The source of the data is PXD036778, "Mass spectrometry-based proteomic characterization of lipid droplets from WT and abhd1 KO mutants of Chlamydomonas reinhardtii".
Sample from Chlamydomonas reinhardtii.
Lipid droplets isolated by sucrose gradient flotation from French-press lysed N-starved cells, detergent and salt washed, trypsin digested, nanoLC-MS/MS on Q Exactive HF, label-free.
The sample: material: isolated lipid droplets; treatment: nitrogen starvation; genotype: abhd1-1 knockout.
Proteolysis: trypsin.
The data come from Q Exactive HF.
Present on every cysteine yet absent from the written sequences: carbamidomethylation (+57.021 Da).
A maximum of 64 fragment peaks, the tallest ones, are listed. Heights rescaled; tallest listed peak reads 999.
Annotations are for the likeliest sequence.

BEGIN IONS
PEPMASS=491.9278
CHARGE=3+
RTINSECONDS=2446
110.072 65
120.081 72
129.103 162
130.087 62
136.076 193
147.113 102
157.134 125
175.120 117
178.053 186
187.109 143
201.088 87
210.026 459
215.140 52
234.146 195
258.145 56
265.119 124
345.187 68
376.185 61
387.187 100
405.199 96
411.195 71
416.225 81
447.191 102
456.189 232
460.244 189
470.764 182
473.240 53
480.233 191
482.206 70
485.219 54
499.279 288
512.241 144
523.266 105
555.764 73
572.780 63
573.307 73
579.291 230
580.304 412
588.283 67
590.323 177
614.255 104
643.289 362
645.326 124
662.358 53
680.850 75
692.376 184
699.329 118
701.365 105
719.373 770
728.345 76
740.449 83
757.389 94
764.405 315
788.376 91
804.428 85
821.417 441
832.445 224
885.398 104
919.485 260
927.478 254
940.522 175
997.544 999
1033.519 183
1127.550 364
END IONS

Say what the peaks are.
y1-H2O = 129.103, y1-NH3 = 130.087, immonium Y = 136.076, y1 = 147.113, a2 = 157.134, y2 = 234.146, internal EYGP = 447.191, y4 = 460.244, y8++ = 470.764, y9++ = 499.279, y11++ = 645.326, y12++ = 680.850, y8 = 940.522, y9 = 997.544

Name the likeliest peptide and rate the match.
- LAEYGPNRLPESK | 99%

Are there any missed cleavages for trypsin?
Count: 1. Location: after R8.

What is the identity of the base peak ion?
m/z 997.544 corresponds to y9, i.e. the last 9 residues (GPNRLPESK), charge 1+.

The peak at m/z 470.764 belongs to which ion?
The ion at m/z 470.764 is y8++, corresponding to the last 8 residues (PNRLPESK), charge 2+.

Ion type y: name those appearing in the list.
y1, y2, y4, y8, y9, y11 and y12.